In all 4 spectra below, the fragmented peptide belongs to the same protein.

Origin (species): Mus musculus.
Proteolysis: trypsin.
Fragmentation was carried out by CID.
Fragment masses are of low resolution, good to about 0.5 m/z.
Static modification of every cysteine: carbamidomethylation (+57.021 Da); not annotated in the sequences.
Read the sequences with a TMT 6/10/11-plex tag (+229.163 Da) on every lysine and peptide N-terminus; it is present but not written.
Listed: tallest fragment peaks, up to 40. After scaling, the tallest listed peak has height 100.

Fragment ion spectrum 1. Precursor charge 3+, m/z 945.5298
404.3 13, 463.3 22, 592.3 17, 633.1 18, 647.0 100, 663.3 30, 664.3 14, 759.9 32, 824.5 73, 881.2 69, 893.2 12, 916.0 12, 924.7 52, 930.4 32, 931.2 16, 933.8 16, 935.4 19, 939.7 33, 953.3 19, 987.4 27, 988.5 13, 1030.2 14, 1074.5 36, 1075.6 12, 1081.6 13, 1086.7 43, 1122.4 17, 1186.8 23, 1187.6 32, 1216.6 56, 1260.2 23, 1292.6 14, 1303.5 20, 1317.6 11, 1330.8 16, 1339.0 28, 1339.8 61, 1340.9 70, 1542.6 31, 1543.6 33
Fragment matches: 463.3: y2; 592.3: y3; 663.3: y4; 930.4: y7; 987.4: y8; 1074.5: y9; 1187.6: y10; 1542.6: y13; 1216.6: y19(2+); 1260.2: y20(2+); 935.4: b7; 1292.6: b8; 647.0: b8(2+); 759.9: b10(2+); 824.5: b11(2+); 881.2: b12(2+); 924.7: b13(2+); 953.3: b14(2+); 1030.2: b16(2+); 1086.7: b17(2+); 1122.4: b18(2+); 1186.8: b19(2+); 939.7: parent-H2O(3+); 931.2: y7 M+1; 988.5: y8 M+1; 1075.6: y9 M+1; 1543.6: y13 M+1
ID: SSPYGTLKPEEISGPGLAESK
Match probability: 99%

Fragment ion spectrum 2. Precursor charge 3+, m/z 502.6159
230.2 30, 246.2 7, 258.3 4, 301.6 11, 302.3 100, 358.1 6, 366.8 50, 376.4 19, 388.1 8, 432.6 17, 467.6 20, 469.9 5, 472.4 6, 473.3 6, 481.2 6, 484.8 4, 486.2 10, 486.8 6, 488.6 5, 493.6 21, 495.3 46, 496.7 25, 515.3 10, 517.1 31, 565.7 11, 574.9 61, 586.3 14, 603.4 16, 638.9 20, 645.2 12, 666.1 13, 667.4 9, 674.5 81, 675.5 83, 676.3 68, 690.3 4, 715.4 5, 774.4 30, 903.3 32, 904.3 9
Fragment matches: 376.4: y1; 302.3: y3(2+); 366.8: y4(2+); 495.3: y6(2+); 517.1: b3; 645.2: b4; 774.4: b5; 903.3: b6; 565.7: b8(2+); 515.3: y2-NH3; 586.3: y3-NH3; 715.4: y4-NH3; 388.1: b2 or b5(2+); 603.4: y3 or y8(2+); 496.7: parent-H2O(3+); 904.3: b6 M+1
ID: ASEQEEARK
Match probability: 99%

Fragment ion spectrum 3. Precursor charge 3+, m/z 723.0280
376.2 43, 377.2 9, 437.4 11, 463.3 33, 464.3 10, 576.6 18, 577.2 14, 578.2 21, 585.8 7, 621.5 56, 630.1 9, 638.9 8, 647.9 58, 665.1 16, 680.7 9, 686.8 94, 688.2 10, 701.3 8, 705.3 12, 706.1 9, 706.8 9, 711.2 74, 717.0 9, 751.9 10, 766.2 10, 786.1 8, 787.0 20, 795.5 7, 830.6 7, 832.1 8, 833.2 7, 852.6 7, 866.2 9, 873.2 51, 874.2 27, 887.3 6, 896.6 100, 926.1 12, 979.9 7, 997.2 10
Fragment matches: 376.2: y1; 463.3: y2; 578.2: y3; 665.1: y4; 766.2: y5; 926.1: y6; 997.2: y7; 647.9: y10(2+); 630.1: b5; 873.2: b8; 585.8: b11(2+); 621.5: b12(2+); 701.3: b13(2+); 751.9: b14(2+); 795.5: b15(2+); 852.6: b16(2+); 896.6: b17(2+); 576.6: b11-H2O(2+); 786.1: b15-H2O(2+); 887.3: b17-H2O(2+); 717.0: parent-H2O(3+); 377.2: y1 M+1; 464.3: y2 M+1; 874.2: b8 M+1
ID: NASGADGAPSLACTSDSK
Match probability: 99%

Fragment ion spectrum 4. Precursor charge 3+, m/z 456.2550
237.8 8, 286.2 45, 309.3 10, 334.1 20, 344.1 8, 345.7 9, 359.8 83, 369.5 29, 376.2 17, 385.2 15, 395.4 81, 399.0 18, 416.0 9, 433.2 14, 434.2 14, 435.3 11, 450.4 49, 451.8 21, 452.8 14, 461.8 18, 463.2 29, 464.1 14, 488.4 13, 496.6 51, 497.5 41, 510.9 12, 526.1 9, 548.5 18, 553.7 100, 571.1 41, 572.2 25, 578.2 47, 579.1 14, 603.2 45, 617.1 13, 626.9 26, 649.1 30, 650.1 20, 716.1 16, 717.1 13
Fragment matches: 376.2: y1; 463.2: y2; 578.2: y3; 649.1: y4; 434.2: b2; 571.1: b3; 286.2: b3(2+); 359.8: b4(2+); 395.4: b5(2+); 496.6: b7(2+); 450.4: parent-H2O(3+); 579.1: y3 M+1
ID: GFHFADSK
Match probability: 99%

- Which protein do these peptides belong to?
  Protein PRRC2B (Prrc2b, Q7TPM1).

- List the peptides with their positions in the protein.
  NASGADGAPSLACTSDSK (234-251), ASEQEEARK (839-847), SSPYGTLKPEEISGPGLAESK (1006-1026), GFHFADSK (1451-1458).

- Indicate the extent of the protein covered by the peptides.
  56 of 1486 residues; coverage 4%.